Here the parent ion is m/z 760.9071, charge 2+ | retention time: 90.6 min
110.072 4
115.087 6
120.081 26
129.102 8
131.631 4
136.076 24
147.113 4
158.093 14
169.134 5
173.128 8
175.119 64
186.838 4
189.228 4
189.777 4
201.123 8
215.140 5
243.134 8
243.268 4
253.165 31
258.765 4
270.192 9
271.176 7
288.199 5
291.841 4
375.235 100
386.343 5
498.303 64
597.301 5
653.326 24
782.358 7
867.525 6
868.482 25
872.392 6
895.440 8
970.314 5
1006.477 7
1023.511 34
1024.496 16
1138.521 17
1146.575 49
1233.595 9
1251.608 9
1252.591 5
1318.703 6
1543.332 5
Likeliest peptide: LRLDQLEYDSLR, probability 0.99
PTMs: none; Elemental formula: C66H109N19O22; Explained intensity: 79%; Cleavages seen: 9 of 11; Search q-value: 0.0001
Annotation: 175.119 y(1)+; 288.199 y(2)+; 375.235 y(3)+; 653.326 y(5)+; 782.358 y(6)+; 895.440 y(7)+; 1023.511 y(8)+; 1138.521 y(9)+; 1251.608 y(10)+; 270.192 b(2)+; 498.303 b(4)+; 868.482 b(7)+; 1146.575 b(9)+; 1233.595 b(10)+; 158.093 y(1)-NH3+; 271.176 y(2)-NH3+; 1006.477 y(8)-NH3+; 253.165 b(2)-NH3+; 173.128 internal SL-CO; 201.123 internal SL; 215.140 internal LE-CO; 243.134 internal LE; 136.076 imm Y

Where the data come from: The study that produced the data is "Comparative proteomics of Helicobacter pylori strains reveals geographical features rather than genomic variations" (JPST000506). Conditions of this sample: organism: Helicobacter pylori. The digestion used trypsin.